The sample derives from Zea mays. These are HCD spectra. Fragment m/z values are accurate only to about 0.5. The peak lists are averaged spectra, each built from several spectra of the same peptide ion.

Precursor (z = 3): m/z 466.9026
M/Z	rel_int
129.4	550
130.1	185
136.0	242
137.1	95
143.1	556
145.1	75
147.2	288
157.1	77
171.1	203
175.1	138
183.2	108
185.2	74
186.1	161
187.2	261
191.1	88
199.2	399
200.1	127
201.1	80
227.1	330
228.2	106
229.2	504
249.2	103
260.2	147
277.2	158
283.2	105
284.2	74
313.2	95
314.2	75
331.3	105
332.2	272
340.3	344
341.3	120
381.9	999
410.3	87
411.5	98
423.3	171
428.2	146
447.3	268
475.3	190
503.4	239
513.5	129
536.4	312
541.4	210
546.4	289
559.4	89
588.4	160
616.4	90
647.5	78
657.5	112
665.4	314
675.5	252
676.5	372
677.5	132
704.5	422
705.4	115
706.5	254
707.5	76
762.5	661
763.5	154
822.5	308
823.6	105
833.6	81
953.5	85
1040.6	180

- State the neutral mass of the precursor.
  Applying (m/z − 1.00728) × 3 yields 1397.686 Da.

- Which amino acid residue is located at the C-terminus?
  Lysine, i.e. K.

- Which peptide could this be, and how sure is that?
  SGTLSMFEVDGKK
Posterior probability: 99%

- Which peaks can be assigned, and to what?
  130.1 [y1-NH3] | 145.1 [b2] | 147.2 [y1] | 331.3 [a4] | 332.2 [y3] | 428.2 [b5-H2O] | 447.3 [y4] | 546.4 [y5] | 647.5 [y12-H2O 2+] | 675.5 [y6] | 822.5 [y7] | 823.6 [y7 M+1] | 953.5 [y8] | 1040.6 [y9]

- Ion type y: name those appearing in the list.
  y1, y3, y4, y5, y6, y7, y8 and y9.

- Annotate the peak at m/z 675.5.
  m/z 675.5 is identified as y6, representing the last 6 residues (EVDGKK), charge 1+.

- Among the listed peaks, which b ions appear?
  b2.